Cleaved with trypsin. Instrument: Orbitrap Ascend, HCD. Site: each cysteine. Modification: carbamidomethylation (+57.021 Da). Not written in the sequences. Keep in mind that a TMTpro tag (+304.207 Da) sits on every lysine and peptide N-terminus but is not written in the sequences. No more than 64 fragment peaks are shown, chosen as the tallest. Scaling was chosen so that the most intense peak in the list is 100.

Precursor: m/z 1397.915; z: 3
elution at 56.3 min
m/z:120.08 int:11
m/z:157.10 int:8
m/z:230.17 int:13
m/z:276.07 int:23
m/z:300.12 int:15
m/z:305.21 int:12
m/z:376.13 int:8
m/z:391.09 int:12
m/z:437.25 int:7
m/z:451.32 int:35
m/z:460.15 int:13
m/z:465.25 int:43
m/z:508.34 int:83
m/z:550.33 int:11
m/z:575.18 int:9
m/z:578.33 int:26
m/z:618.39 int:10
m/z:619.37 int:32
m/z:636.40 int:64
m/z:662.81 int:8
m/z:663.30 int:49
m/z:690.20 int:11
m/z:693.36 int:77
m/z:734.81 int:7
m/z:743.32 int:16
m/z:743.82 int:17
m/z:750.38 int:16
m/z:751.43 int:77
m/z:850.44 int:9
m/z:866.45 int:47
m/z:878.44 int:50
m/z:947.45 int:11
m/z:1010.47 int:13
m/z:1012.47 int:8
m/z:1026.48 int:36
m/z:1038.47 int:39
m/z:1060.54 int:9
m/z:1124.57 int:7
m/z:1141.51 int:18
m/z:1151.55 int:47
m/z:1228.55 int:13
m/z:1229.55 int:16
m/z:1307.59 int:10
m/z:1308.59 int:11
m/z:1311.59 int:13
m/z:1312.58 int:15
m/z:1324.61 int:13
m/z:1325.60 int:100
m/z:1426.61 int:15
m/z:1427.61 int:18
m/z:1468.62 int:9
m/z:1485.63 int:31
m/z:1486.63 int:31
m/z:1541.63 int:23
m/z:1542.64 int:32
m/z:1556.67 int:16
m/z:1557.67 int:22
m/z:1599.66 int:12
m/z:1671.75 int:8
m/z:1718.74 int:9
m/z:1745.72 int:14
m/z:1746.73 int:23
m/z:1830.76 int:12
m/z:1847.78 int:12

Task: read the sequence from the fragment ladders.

With m/z 1397.915 and charge 3+, the precursor has a neutral mass of 4190.723 Da.

y-ion series, C-terminus onward, starting at 19.018 (water plus a proton):
y1 451.32: +432.30 = K(+304.21)
y2 508.34: +57.02 = G
y3 636.40: +128.06 = Q
y4 751.43: +115.03 = D
y5 866.45: +115.02 = a gap consistent with D
y6 1026.48: +160.03 = C(+57.02)
y7 1141.51: +115.03 = D
y8 1228.55: +87.04 = S
y9 1325.60: +97.05 = P
y10 1485.63: +160.03 = C(+57.02)
y11 1556.67: +71.04 = A
Whole peptide (MH+) minus the last y ion: 2635.06 = an unread stretch

b series, N-terminal end first, starting from the mass of a proton (1.007):
b1 465.25: +464.24 = C(+57.02) with the terminal +304.21
b2 578.33: +113.08 = L/I
b3 693.36: +115.03 = D
b4 750.38: +57.02 = G
b5 878.44: +128.06 = Q
b6 1038.47: +160.03 = C(+57.02)
b7 1151.55: +113.08 = L/I
b8 1311.59: +160.04 = C(+57.02)
b9 1426.61: +115.02 = D
b10 1541.63: +115.02 = D
b12 1745.72: +204.09 = a gap, perhaps F + G

Given the precursor mass, the b ion at 1745.72 and the y ion at 1556.67 break bonds that are 890.35 apart: an unread stretch

Together the steps give CLDGQCLCDD{204.09}{890.35}ACPSDC{115.02}DQGK, with each open stretch written as its mass. I and L are not distinguished.

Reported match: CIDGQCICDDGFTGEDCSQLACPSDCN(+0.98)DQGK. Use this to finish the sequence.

GF weighs 204.090, for the gap of 204.09.
TGEDC(+57.02)SQL weighs 890.344, for the gap of 890.35.
N(+0.98) weighs 115.027, for the gap of 115.02.
Peptide mass: 4190.719 Da (calculated).

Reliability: secure
Ions assigned: 451.32 (y1), 508.34 (y2), 636.40 (y3), 751.43 (y4), 866.45 (y5), 1026.48 (y6), 1141.51 (y7), 1228.55 (y8), 1325.60 (y9), 663.30 (y9^2), 1485.63 (y10), 743.32 (y10^2), 1556.67 (y11), 465.25 (b1), 578.33 (b2), 693.36 (b3), 750.38 (b4), 878.44 (b5), 1038.47 (b6), 1151.55 (b7), 1311.59 (b8), 1426.61 (b9), 1541.63 (b10), 1745.72 (b12), 618.39 (y3-18), 619.37 (y3-17), 1307.59 (y9-18), 437.25 (a1), 550.33 (a2), 850.44 (a5), 276.07 (int CD), 300.12 (int PSD), 376.13 (int CSQ), 391.09 (int CDD), 460.15 (int CPSD), 575.18 (int PSDCN(+0.98)), 690.20 (int PSDCN(+0.98)D), 120.08 (immonium F), 305.21 (cleaved tag), 743.82 (y10^2 13C), 1229.55 (y8 13C), 1308.59 (y9-18 13C), 1312.58 (b8 13C), 1427.61 (b9 13C), 1486.63 (y10 13C), 1542.64 (b10 13C), 1557.67 (y11 13C), 1746.73 (b12 13C)